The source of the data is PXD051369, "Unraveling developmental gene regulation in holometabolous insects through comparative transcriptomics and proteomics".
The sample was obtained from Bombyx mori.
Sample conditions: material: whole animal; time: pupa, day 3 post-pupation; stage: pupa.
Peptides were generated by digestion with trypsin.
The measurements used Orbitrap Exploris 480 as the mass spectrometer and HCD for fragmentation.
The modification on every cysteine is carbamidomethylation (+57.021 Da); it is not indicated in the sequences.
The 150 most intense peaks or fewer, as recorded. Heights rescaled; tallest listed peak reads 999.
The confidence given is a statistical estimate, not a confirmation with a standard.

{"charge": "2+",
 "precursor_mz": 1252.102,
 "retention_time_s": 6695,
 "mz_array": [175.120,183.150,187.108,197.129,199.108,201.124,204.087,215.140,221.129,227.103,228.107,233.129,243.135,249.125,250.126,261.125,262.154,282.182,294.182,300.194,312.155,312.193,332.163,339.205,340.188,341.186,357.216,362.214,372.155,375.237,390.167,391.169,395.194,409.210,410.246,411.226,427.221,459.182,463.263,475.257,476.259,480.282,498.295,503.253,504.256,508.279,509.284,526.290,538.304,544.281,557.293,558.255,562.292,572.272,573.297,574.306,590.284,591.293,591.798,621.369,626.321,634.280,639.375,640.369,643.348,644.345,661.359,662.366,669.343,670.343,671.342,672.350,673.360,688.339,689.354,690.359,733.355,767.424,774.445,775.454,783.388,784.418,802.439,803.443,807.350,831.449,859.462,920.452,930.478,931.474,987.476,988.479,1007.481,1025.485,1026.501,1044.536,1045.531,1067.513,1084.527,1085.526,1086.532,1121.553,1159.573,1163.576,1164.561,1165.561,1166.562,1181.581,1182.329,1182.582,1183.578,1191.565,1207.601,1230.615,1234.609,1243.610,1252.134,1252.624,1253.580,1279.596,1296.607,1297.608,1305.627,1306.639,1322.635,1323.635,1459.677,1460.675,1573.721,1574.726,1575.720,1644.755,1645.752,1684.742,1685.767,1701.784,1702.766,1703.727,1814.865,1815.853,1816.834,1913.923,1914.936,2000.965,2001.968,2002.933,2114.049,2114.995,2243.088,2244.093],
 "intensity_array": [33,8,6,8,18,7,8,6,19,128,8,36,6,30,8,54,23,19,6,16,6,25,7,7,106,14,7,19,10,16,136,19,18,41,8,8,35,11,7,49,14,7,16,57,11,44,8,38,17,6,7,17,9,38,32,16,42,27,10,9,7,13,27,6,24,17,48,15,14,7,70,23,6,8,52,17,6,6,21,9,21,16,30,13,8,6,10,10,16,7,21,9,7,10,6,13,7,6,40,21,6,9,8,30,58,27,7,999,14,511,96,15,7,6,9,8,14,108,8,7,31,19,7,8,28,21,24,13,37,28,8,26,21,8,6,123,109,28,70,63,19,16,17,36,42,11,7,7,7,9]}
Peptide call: YPEISVIGANYDPPGFNMYLSR (prob. 0.99)
Modified residues: none | Molecular formula: C115H167N27O34S | Intensity explained: 79% | Bonds covered: 19 of 21 | Stretches of unproven order: Y1-P2, G15-F16
Interpreted peaks: y10 (1181.58), y10 iso1 (1182.58), b3 (390.17), PE internal (227.10), y15 (1701.78), PEI internal (340.19), y10 iso2 (1183.58), y16 (1814.87), b6-H2O (671.34), y16 iso1 (1815.85), y10-NH3 (1164.56), b4 (503.25), b2 (261.13), b6 (689.35), a4 (475.26), a6 (661.36), b5 (590.28), y18 iso1 (2001.97), y9 (1084.53), PEISV internal (526.29), b5-H2O (572.27), y13 (1573.72), y18 (2000.97), a2 (233.13), PEIS internal (427.22), y1 (175.12), y11 (1296.61), y10-H2O (1163.58), b7 (802.44), b12 (1322.64), y13 iso1 (1574.73), b5 iso1 (591.29), y10-NH3 iso1 (1165.56), PEISVI internal (639.38), y14 (1644.76), y12 (1459.68), y2 (262.15), b6-H2O iso1 (672.35), y9 iso1 (1085.53), y8 (987.48), a7 (774.45), y6 (783.39), b12 iso1 (1323.64), y14 iso1 (1645.75), y11 iso1 (1297.61), b3 iso1 (391.17), ISV-H2O internal (282.18), PE-CO internal (199.11), y4 (538.30), b6 iso1 (690.36), y17 iso1 (1914.94), y17 (1913.92), y3 (375.24), ISV internal (300.19), a6 iso1 (662.37), a4 iso1 (476.26), y5 (669.34), b10 (1044.54), y12 iso1 (1460.68), b7 iso1 (803.44), b4 iso1 (504.26), b3-H2O (372.16), b8 (859.46), a5 (562.29), y20 iso1 (2244.09), a7 iso1 (775.45), y8 iso1 (988.48), PE internal iso1 (228.11), y15-NH3 (1684.74), y13 iso2 (1575.72), b10 iso1 (1045.53), SVIG internal (357.22), b11 (1207.60), y19 (2114.05), y5 iso1 (670.34), y11-NH3 (1279.60), IS internal (201.12), y10-NH3 iso2 (1166.56), y20 (2243.09), EI-CO internal (215.14), SV internal (187.11), y9 iso2 (1086.53), y9-NH3 (1067.51), EI internal (243.14)